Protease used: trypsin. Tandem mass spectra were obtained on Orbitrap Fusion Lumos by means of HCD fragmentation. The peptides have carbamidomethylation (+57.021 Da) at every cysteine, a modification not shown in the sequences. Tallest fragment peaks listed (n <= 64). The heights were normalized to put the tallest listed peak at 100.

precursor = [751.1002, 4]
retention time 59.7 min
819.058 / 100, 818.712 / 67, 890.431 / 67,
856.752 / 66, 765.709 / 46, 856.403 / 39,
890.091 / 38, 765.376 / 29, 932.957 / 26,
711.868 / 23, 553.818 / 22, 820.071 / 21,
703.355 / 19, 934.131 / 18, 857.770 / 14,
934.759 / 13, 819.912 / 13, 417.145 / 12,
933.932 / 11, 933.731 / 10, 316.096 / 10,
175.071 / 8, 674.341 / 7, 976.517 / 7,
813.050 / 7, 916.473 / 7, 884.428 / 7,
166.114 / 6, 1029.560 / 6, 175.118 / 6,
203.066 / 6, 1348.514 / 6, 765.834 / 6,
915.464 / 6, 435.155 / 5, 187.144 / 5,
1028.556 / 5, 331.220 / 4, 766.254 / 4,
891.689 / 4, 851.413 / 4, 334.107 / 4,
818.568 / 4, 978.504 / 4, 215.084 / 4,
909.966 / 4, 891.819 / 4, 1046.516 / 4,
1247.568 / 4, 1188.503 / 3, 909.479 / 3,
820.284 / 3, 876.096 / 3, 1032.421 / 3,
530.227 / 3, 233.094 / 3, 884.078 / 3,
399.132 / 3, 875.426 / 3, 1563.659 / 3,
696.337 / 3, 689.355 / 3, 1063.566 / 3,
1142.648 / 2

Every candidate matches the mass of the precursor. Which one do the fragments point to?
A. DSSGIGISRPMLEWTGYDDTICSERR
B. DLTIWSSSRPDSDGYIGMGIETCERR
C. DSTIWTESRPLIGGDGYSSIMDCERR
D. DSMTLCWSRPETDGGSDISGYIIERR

Candidate D: DSMTLCWSRPETDGGSDISGYIIERR.

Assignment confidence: 0.99
Fragment matches: 166.114 [y2 2+], 175.071 [a2], 175.118 [y1], 203.066 [b2], 215.084 [internal-MT-H2O], 233.094 [internal-MT], 316.096 [b3-H2O], 331.220 [y2], 334.107 [b3], 417.145 [b4-H2O], 435.155 [b4], 530.227 [b5-H2O], 553.818 [y9 2+], 674.341 [y18 3+], 703.355 [y19 3+], 711.868 [y13 2+], 765.376 [y20 3+], 765.709 [y20 3+ 13C], 818.712 [y21 3+], 819.912 [y15 2+], 856.403 [y22 3+], 875.426 [y16-H2O 2+], 884.428 [y16 2+], 890.091 [y23 3+], 890.431 [y23 3+ 13C], 932.957 [y17 2+], 976.517 [y8-NH3]